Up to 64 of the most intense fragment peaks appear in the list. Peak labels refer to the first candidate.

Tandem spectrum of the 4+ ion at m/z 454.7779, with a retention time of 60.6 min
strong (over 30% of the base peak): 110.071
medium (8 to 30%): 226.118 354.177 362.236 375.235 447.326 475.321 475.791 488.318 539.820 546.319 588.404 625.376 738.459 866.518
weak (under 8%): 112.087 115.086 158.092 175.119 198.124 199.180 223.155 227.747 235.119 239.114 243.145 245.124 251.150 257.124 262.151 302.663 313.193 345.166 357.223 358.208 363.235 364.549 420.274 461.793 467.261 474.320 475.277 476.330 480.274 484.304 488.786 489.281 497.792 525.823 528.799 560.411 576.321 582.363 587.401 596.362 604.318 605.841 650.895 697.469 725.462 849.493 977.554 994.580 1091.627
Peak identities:
175.119  y1
262.151  y2
375.235  y3
488.318  y4
625.376  y5
313.193  y5++
738.459  y6
866.518  y7
994.580  y8
497.792  y8++
1091.627  y9
546.319  y9++
364.549  y9+++
362.236  b1
475.321  b2
588.404  b3
725.462  b4
363.235  b4++
475.791  b6++
539.820  b7++
596.362  b8++
158.092  y1-NH3
245.124  y2-NH3
357.223  y3-H2O
358.208  y3-NH3
849.493  y7-NH3
977.554  y8-NH3
488.786  y8-H2O++
489.281  y8-NH3++
605.841  y10-H2O++
447.326  a2
560.411  a3
697.469  a4
198.124  internal-PQ-CO
223.155  internal-LH-CO
226.118  internal-PQ
235.119  internal-HP
251.150  internal-LH
257.124  internal-QQ
354.177  internal-PQQ
467.261  internal-PQQL
604.318  internal-PQQLH
110.071  imm. H
112.087  imm. R-NH3
First choice: (tmtpro)-GLLHPQQLHLLSR
Match probability: 0.99
Chemical formula: C76[13C]7H139N23[15N]2O20
Calculated mass: 1815.0804 Da
Error: +1.2 ppm
Protein match: Zinc finger CCCH domain-containing protein 14 (ZC3H14, Q6PJT7)
Residues: 559-571
Organism: Homo sapiens
Neutral mass: 1815.082 Da

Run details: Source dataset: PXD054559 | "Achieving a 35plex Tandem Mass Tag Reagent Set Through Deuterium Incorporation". Species sampled: Homo sapiens. Protease: trypsin. Fragmentation was carried out by HCD.